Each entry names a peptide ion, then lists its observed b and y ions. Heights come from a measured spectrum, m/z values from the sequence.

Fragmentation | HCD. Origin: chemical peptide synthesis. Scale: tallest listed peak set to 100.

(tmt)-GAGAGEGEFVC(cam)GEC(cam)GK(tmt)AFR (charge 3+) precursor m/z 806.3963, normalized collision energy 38
120.0811 80 imm. F
175.1190 67 y1
287.1917 29 b1
322.1874 12 y2
358.2288 26 b2
393.2245 12 y3
404.2556 9 y5 2+
415.2502 21 b3
484.2709 17 y6 2+
486.2874 32 b4
543.3088 36 b5
577.3029 11 y8 2+
657.3182 17 y9 2+
672.3514 44 b6
706.8524 13 y10 2+
729.3729 41 b7
780.3867 17 y11 2+
858.4155 100 b8
873.4187 21 y13 2+
966.4507 6 y15 2+
1005.4839 37 b9
1030.4800 8 y17 2+
1122.0349 16 b18 2+
1153.5985 15 y8
1313.6292 20 y9
1412.6976 8 y10

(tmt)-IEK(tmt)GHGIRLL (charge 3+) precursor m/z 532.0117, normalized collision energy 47
132.1019 11 y1
343.2543 34 b1
354.7294 7 y6 2+
401.2871 26 y3
415.2810 29 b3 2+
443.7917 100 b4 2+
472.2969 36 b2
512.3212 37 b5 2+
540.8319 77 b6 2+
561.8691 15 y8 2+
571.3926 22 y5
597.3740 28 b7 2+
626.3904 17 y9 2+
708.4515 10 y6
765.4730 25 y7

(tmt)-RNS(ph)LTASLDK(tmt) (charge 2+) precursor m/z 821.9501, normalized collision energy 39
376.2757 100 y1
386.2713 31 b1
491.3027 15 y2
500.3142 12 b2
604.3867 7 y3
691.4188 6 y4
762.4559 8 y5
863.5035 6 y6
976.5876 6 y7

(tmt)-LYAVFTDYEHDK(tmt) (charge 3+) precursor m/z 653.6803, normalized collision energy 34
314.6844 100 y3 2+
343.2543 12 b1
376.2757 46 y1
379.2057 13 y4 2+
460.7374 31 y5 2+
491.3027 62 y2
506.3176 10 b2
518.2509 7 y6 2+
568.7747 7 y7 2+
577.3547 27 b3
628.3616 52 y3
642.3089 7 y8 2+
676.4232 53 b4
691.8431 2 y9 2+
727.3617 2 y10 2+
734.8691 5 b10 2+
757.4042 14 y4
792.3826 6 b11 2+
808.8933 3 y11 2+
823.4915 15 b5
920.4675 5 y5
924.5392 4 b6
1035.4945 5 y6
1039.5662 30 b7
1136.5421 4 y7
1202.6295 5 b8
1283.6106 2 y8
1331.6721 10 b9